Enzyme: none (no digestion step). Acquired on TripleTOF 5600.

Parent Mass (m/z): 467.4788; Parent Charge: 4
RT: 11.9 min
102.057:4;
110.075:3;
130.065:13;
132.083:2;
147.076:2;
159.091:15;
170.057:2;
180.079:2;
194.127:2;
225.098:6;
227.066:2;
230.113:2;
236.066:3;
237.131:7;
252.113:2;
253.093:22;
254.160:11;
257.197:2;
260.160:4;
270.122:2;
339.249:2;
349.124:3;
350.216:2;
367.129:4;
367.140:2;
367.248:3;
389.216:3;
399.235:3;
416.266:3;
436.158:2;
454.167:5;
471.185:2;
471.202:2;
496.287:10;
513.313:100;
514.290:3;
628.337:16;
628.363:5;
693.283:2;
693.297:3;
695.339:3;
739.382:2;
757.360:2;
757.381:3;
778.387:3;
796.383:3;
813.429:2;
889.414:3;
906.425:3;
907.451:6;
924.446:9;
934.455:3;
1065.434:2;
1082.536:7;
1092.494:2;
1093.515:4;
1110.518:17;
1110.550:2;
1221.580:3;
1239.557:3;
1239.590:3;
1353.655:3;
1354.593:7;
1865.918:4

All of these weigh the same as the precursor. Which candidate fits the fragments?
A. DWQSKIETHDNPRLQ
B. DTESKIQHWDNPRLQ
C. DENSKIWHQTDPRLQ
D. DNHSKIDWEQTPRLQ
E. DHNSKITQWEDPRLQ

E

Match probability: 99%
Assigned peaks: 147.076 is y1, 159.091 is imm(W), 225.098 is a2, 230.113 is TQ internal, 253.093 is b2, 254.160 is PR internal, 260.160 is y2, 349.124 is b3-H2O, 367.140 is b3, 399.235 is y3-NH3, 416.266 is y3, 436.158 is b4-H2O, 454.167 is b4, 496.287 is y4-NH3, 513.313 is y4, 628.337 is y5, 695.339 is b6, 739.382 is y6-H2O, 757.381 is y6, 778.387 is b7-H2O, 796.383 is b7, 906.425 is b8-H2O, 924.446 is b8, 1082.536 is a9, 1093.515 is b9-NH3, 1110.518 is b9, 1221.580 is b10-H2O, 1239.590 is b10, 1354.593 is b11